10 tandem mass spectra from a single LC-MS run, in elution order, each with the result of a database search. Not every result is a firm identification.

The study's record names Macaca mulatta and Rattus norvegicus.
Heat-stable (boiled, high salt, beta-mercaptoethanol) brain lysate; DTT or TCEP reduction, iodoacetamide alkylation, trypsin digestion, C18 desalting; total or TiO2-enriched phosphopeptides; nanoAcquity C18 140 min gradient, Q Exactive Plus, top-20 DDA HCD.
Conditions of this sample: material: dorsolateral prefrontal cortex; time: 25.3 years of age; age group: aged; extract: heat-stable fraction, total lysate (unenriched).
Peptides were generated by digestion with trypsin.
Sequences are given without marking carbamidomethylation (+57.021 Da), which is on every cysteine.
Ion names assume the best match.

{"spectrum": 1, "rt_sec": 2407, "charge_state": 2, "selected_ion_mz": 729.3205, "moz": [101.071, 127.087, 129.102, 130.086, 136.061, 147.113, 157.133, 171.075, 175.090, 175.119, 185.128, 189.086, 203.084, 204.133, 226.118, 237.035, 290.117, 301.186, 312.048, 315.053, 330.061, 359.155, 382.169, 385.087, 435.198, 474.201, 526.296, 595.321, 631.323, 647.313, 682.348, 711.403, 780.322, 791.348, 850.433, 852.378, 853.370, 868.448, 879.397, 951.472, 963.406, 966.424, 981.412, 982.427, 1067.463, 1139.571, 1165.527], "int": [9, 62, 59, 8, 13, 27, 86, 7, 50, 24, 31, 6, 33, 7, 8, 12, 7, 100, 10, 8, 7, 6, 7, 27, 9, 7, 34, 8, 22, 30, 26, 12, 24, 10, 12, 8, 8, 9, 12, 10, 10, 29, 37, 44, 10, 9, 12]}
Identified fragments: y_1+ = 147.113, y_2+ = 204.133, y_3+ = 301.186, y_5+ = 526.296, y_7+ = 780.322, y_8+ = 879.397, y_9+ = 966.424, y_10+ = 1067.463, b_2+ = 203.084, b_3+ = 290.117, y_1-H2O+ = 129.102, y_1-NH3+ = 130.086, y_6-H3PO4+ = 595.321, y_7-H3PO4+ = 682.348, y_9-H3PO4+ = 868.448, b_5-H2O+ = 474.201, a_2+ = 175.090, imm. Q = 101.071
Ranking:
  AMSTTSVSS[Phospho]PQPGK (90%)
  AMSTTSVS[Phospho]SPQPGK (5%)
The site of the modification is ambiguous.

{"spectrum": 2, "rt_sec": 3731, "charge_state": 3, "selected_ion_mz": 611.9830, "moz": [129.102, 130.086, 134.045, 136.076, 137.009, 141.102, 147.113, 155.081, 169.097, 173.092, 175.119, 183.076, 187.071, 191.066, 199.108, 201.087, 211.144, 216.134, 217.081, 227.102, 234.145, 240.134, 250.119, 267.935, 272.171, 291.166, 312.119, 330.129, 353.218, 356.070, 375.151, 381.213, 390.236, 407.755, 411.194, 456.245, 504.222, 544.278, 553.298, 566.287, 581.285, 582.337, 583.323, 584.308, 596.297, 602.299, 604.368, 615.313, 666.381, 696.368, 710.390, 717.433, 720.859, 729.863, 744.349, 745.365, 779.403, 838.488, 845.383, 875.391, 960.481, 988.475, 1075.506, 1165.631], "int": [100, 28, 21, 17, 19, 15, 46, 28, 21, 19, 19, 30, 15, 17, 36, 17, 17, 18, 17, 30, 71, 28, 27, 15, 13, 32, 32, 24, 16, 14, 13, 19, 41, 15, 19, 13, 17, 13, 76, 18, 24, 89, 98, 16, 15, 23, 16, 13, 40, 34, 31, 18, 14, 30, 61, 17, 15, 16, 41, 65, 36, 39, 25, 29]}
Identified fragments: y_1+ = 175.119, y_2+ = 272.171, y_6+ = 582.337, y_7+ = 710.390, y_8+ = 838.488, y_11+ = 1165.631, y_11++ = 583.323, y_13++ = 696.368, b_2+ = 201.087, b_3+ = 330.129, b_2-H2O+ = 183.076, b_3-H2O+ = 312.119, a_2+ = 173.092, internal PAA = 240.134, internal PTEK = 456.245
Ranking:
  EAELPEPTEKQPAAAPR (99%)

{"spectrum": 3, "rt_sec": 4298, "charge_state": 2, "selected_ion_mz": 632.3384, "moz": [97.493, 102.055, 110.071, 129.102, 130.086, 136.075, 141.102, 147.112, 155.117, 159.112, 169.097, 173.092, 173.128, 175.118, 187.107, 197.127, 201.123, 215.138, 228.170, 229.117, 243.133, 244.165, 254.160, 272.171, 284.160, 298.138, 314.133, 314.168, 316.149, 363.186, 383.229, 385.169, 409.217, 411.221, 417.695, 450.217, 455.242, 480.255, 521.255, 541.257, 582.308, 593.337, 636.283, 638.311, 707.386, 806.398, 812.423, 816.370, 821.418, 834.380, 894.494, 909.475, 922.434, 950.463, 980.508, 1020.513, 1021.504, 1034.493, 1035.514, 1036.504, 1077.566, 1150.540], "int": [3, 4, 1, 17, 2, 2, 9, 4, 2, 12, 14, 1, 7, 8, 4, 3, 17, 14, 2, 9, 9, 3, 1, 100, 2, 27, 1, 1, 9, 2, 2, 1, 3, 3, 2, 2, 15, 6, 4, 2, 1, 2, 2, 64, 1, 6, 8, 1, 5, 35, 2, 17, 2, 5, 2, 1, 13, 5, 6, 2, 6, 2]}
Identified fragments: y_1+ = 147.112, y_2+ = 244.165, y_8+ = 909.475, y_8++ = 455.242, b_9+ = 1020.513, y_1-H2O+ = 129.102, y_1-NH3+ = 130.086, y_3-NH3+ = 314.168, y_7-NH3+ = 821.418, imm. E = 102.055
Ranking:
  KEPAKVS[Phospho]ISPK (40%)
Another precursor seems to contribute: DLSIPTDASSEK [z=2] - b_2+ = 229.117, b_3+ = 316.149, y_3+ = 363.186, y_4+ = 450.217, y_5+ = 521.255, y_6+ = 636.283, y_8+ = 834.380, y_10+ = 1034.493

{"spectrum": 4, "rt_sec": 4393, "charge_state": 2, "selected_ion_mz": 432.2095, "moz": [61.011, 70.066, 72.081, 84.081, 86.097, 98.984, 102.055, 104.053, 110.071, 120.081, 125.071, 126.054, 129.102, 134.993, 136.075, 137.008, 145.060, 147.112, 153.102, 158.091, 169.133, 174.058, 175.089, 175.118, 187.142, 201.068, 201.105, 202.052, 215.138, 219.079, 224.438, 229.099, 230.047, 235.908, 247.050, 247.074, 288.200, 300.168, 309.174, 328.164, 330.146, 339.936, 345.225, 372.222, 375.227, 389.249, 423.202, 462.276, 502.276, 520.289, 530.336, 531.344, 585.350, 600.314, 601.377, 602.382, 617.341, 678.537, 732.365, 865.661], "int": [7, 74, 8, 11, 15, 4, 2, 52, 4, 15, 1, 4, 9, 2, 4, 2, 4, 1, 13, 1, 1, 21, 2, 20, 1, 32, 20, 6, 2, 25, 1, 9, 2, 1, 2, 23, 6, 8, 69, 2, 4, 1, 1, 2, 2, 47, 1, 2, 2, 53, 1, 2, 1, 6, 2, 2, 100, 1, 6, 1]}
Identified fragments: y_1+ = 175.118, y_2+ = 288.200, y_3+ = 389.249, y_4+ = 520.289, y_5+ = 617.341, y_5++ = 309.174, y_6+ = 732.365, b_2+ = 247.074, y_1-NH3+ = 158.091, y_3-NH3+ = 372.222, y_4-H2O+ = 502.276, y_5-NH3+ = 600.314, y_5-H2O++ = 300.168, a_2+ = 219.079, precursor-H2O++ = 423.202, internal TL-CO = 187.142, internal PM-CO = 201.105, internal TL = 215.138, internal PM = 229.099, internal PMT = 330.146, imm. P = 70.066, imm. L/I = 86.097, imm. M = 104.053
Ranking:
  MDPMTLR (99%)

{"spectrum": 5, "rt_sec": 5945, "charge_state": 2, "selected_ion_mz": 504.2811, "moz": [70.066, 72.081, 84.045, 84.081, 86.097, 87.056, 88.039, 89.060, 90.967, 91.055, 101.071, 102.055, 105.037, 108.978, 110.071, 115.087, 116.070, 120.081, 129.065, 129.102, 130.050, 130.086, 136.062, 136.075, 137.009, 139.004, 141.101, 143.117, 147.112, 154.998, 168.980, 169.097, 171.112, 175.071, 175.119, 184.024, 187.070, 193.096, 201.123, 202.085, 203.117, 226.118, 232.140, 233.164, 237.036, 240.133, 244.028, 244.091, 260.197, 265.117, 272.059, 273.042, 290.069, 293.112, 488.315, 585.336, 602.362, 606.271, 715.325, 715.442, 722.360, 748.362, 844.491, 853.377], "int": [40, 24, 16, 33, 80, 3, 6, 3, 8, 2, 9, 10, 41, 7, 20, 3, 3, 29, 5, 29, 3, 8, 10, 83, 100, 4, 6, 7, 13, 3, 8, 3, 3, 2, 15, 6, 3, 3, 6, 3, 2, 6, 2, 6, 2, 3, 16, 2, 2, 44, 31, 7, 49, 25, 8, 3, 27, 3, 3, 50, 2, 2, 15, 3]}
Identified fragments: y_1+ = 175.119, y_4+ = 488.315, y_5+ = 602.362, y_6+ = 715.442, y_7+ = 844.491, b_2+ = 293.112, y_5-NH3+ = 585.336, a_2+ = 265.117, imm. E-H2O = 84.045, imm. L/I = 86.097, imm. N = 87.056, imm. E = 102.055, imm. Y = 136.075
Ranking:
  YEINSLIR (99%)

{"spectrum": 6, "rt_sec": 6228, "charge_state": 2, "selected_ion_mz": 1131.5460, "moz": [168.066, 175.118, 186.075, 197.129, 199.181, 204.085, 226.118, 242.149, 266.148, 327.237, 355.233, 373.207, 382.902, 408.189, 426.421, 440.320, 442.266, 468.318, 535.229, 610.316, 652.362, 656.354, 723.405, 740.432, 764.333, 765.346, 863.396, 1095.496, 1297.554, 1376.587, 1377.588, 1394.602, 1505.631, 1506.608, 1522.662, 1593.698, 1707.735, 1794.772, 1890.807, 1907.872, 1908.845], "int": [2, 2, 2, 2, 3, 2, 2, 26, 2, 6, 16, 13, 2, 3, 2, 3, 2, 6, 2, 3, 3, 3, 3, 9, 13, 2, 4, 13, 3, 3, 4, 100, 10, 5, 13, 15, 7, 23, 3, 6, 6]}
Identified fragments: y_1+ = 175.118, y_4+ = 535.229, y_6+ = 764.333, y_7+ = 863.396, y_9+ = 1095.496, y_11+ = 1297.554, y_12+ = 1394.602, y_13+ = 1522.662, y_14+ = 1593.698, y_15+ = 1707.735, y_16+ = 1794.772, y_17+ = 1907.872, b_3+ = 242.149, b_4+ = 355.233, b_5+ = 468.318, b_8+ = 740.432, y_12-H2O+ = 1376.587, y_12-NH3+ = 1377.588, y_13-NH3+ = 1505.631, y_17-NH3+ = 1890.807, b_7-NH3+ = 652.362, b_8-NH3+ = 723.405, a_4+ = 327.237, a_5+ = 440.320, internal QP = 226.118
Ranking:
  GALILSNAQPSDTMVTQCEAR (99%)

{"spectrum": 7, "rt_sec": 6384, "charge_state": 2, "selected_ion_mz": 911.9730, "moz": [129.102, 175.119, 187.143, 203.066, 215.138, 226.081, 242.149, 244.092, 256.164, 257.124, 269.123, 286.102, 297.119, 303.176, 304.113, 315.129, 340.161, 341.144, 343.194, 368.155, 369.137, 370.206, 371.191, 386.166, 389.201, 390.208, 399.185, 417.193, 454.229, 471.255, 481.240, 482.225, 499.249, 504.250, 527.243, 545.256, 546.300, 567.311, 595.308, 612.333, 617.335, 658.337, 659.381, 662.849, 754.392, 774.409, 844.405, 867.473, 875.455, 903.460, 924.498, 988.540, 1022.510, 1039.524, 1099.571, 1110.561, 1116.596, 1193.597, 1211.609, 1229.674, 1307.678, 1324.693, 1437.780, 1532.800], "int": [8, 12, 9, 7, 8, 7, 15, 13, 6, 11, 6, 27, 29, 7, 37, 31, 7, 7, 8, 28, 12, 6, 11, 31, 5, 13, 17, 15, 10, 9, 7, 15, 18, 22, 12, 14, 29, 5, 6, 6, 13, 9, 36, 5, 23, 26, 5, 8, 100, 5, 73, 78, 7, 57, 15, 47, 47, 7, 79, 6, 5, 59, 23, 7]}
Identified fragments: y_9+ = 1110.561, y_10++ = 612.333, y_11+ = 1324.693, y_11++ = 662.849, b_3+ = 371.191, b_4+ = 499.249, y_1-H2O+ = 129.102, y_11-NH3+ = 1307.678, y_13-H2O++ = 774.409, b_4-H2O+ = 481.240, b_4-NH3+ = 482.225, a_3+ = 343.194, a_4+ = 471.255, precursor-NH3++ = 903.460
Ranking:
  EQLQTLIPY[Phospho]VLNPSK (45%)
  LQTCLPKLT[Phospho]ASRAQR (10%)

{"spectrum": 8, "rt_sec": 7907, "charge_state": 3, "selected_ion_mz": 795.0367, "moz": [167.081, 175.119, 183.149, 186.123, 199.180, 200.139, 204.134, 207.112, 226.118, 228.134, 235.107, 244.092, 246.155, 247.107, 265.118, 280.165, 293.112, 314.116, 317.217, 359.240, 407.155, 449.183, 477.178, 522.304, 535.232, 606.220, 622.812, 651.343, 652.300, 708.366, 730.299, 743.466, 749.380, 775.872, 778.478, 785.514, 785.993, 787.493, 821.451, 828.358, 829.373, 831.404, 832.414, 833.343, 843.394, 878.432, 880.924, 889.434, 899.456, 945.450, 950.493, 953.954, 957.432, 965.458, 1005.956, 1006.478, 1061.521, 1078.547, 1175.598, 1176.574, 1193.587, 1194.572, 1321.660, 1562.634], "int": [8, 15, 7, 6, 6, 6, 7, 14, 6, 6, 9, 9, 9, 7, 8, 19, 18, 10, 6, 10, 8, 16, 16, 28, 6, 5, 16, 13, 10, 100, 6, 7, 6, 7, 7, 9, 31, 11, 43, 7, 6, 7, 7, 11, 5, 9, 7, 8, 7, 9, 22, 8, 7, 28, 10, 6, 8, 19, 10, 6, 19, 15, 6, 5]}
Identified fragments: y_1+ = 175.119, y_2+ = 246.155, y_3+ = 359.240, y_4+ = 522.304, y_5+ = 651.343, y_6+ = 708.366, y_7+ = 821.451, y_8+ = 950.493, y_9+ = 1078.547, y_10+ = 1193.587, y_11+ = 1321.660, y_13++ = 775.872, y_14++ = 832.414, y_15++ = 889.434, y_16++ = 953.954, b_3+ = 314.116, b_4+ = 477.178, b_5+ = 606.220, b_7+ = 833.343, b_13+ = 1562.634, y_9-NH3+ = 1061.521, y_15-NH3++ = 880.924, y_16-NH3++ = 945.450, a_4+ = 449.183, internal NL-CO = 200.139, internal AY-CO = 207.112, internal NL = 228.134, internal AY = 235.107, internal EN = 244.092, internal YE-CO = 265.118, internal YE = 293.112, internal YEN = 407.155
Ranking:
  [Gln->pyro-Glu]-QMAYENLNDKDQELGEYLAR (99%)

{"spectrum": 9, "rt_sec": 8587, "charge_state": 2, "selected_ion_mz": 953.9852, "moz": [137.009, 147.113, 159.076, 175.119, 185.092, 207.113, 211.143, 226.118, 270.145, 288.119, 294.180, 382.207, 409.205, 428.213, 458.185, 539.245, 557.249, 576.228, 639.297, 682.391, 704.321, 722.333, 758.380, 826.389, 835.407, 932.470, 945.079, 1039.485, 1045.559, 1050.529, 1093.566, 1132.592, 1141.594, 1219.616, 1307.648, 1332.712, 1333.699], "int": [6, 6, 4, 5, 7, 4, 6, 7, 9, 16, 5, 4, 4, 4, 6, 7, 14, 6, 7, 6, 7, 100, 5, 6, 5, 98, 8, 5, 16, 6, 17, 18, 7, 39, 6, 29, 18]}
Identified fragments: y_1+ = 147.113, y_2+ = 294.180, y_3+ = 409.205, y_6+ = 722.333, y_7+ = 835.407, y_8+ = 932.470, y_9+ = 1045.559, y_10+ = 1132.592, y_11+ = 1219.616, y_12+ = 1332.712, b_2+ = 159.076, b_3+ = 288.119, y_6-H2O+ = 704.321, b_5-H2O+ = 458.185, b_6-H2O+ = 557.249, internal PS = 185.092, internal IP = 211.143, internal PSEDF = 576.228, internal PLPSED = 639.297
Ranking:
  TGESTVLSSIPLPSEDFK (99%)

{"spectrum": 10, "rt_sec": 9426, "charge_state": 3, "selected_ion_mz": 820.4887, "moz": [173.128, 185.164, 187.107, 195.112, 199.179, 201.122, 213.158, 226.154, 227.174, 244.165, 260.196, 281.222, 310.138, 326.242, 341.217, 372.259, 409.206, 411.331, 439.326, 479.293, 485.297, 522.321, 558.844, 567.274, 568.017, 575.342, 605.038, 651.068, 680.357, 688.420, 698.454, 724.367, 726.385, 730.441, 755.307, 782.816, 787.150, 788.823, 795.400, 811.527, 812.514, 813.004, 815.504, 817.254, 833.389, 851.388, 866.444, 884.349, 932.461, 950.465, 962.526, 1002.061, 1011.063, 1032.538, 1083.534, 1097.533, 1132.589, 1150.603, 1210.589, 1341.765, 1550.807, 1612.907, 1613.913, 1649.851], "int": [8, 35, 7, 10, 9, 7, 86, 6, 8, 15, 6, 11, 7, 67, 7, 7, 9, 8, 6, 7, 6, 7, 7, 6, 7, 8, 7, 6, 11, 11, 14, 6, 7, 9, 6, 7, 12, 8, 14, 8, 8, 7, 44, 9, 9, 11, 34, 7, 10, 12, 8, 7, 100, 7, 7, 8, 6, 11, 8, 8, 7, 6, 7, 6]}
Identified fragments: y_2+ = 244.165, y_3+ = 372.259, y_7+ = 698.454, y_8+ = 811.527, y_13+ = 1341.765, y_16+ = 1612.907, y_19++ = 962.526, y_20++ = 1011.063, b_2+ = 213.158, b_3+ = 326.242, b_4+ = 439.326, y_2-H2O+ = 226.154, y_7-NH3++ = 341.217, y_20-H2O++ = 1002.061, b_7-H2O+ = 730.441, a_2+ = 185.164, a_4+ = 411.331, internal VS = 187.107, internal PP = 195.112, internal LL-CO = 199.179, internal LL = 227.174, internal PPD = 310.138, internal PPDV = 409.206, internal PPDVSA = 567.274, y_16+ isotope = 1613.913
Ranking:
  VLLLPPDVSALTTQAEIGGIVKPK (90%)